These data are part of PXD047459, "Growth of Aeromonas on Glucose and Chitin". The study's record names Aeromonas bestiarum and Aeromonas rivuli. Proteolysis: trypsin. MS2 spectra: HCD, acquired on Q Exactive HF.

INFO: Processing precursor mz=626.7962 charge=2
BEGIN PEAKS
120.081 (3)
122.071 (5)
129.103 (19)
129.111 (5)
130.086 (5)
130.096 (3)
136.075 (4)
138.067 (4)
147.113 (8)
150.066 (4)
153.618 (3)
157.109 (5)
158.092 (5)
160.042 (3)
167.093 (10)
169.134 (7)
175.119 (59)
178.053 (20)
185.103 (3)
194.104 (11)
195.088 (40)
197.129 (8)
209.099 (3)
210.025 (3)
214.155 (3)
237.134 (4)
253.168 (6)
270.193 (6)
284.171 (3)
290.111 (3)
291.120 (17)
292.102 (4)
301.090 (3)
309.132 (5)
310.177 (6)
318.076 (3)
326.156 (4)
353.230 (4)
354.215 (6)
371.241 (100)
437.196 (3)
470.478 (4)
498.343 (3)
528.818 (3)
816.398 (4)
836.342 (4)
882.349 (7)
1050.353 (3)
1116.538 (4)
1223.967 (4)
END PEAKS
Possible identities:
* HGNQGMAADPVR | highly likely
Modified residues: none; Mass error: -0.0 ppm; Explained intensity: 62%; Cleavages seen: 5 of 11; Source protein: Glutamate synthase large subunit (gltB, A0ABT7Q3P2); Precursor neutral mass: 1251.578 Da; Order not shown by the fragments: H1-G2, G5-D9, P10-V11
Explained peaks: 371.241 y3; 175.119 y1; 195.088 b2; 291.120 b3-H2O; 167.093 a2; 197.129 int(PV); 169.134 int(PV-CO); 882.349 b9; 354.215 y3-NH3; 158.092 y1-NH3; 309.132 b3; 157.109 y1-H2O; 353.230 y3-H2O; 292.102 b3-NH3; 816.398 y8; 437.196 b4